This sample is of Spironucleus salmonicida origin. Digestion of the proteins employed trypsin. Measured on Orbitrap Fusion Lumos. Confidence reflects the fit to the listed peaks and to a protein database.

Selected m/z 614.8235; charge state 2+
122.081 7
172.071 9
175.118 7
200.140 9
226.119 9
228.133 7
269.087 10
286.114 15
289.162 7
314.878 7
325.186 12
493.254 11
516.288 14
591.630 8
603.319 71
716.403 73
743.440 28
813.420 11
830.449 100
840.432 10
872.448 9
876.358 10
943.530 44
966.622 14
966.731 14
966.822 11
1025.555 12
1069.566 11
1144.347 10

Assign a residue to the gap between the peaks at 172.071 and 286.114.
The gap is 114.043, which matches asparagine (N), residue mass 114.043.

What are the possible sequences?
NGNLNLSNLNR [99%]

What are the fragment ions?
y1 +R (175.118), y2 +N (289.162), y4 +NL (516.288), y5 +S (603.319), y6 +L (716.403), y7 +N (830.449), y8 +L (943.530), b2 +NG (172.071), b3 +N (286.114), y7-17 (813.420), b3-17 (269.087), internal NL-28 (200.140), internal NL (228.133)

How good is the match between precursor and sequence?
The mass error is +0.4 ppm, as the calculated m/z is 614.8233.

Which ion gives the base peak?
The ion y7 gives the peak at m/z 830.449; it corresponds to the last 7 residues (NLSNLNR), charge 1+.

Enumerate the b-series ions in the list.
b2 and b3.